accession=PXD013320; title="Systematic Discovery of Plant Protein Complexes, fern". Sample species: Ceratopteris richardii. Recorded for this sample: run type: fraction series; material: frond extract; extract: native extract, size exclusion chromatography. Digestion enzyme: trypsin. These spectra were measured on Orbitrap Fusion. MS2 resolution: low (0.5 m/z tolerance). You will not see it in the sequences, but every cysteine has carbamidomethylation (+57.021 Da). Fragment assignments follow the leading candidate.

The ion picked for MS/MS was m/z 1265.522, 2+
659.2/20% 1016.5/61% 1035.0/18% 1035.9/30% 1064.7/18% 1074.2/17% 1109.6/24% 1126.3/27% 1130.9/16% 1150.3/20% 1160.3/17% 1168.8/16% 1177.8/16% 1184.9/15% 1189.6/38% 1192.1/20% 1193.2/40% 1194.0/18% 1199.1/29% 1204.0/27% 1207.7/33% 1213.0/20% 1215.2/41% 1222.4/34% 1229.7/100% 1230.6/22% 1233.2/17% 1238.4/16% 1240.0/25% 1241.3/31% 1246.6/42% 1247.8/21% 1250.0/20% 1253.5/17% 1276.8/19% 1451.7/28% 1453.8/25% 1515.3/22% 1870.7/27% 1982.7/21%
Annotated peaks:
ion	m/z
y11	1189.6
y12 +S	1276.8
y21^2	1035.0
y24^2 +EST	1193.2
b13-17	1150.3
Sequence: GSESTSSSQGGDSSSSSPQESAEAQR (prob. 0.60)
Neutral mass: 2529.029 Da